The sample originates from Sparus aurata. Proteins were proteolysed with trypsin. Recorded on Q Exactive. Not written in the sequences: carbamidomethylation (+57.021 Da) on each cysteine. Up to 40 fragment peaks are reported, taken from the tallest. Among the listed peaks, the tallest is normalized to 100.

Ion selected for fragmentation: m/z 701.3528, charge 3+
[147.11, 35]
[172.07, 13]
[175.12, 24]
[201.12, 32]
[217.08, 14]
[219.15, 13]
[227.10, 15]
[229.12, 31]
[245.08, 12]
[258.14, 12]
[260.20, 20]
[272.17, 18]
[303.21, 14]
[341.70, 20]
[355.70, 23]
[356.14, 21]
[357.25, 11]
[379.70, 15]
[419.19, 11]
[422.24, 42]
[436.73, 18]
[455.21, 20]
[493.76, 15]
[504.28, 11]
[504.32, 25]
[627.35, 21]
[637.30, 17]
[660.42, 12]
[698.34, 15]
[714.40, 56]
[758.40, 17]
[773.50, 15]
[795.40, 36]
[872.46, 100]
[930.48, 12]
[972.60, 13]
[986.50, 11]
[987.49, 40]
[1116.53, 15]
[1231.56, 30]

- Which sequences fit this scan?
  - GRGKVEMIDEGSEPEEVIK: very strong

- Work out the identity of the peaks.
  y1 at 147.11; y2 at 260.20; y6 at 714.40; y8 at 930.48; y9 at 987.49; y10 at 1116.53; y11 at 1231.56; b6 at 627.35; b7 at 758.40; b7²⁺ at 379.70; b9 at 986.50; b9²⁺ at 493.76; internal-EPE at 356.14; internal-PEEV at 455.21
Further peaks fit a co-eluting peptide: GNEEAQIFRPLK, 2+, precursor 701.38. Ions: b2 at 172.07; y3 at 357.25; y5 at 660.42; y6 at 773.50; y8 at 972.60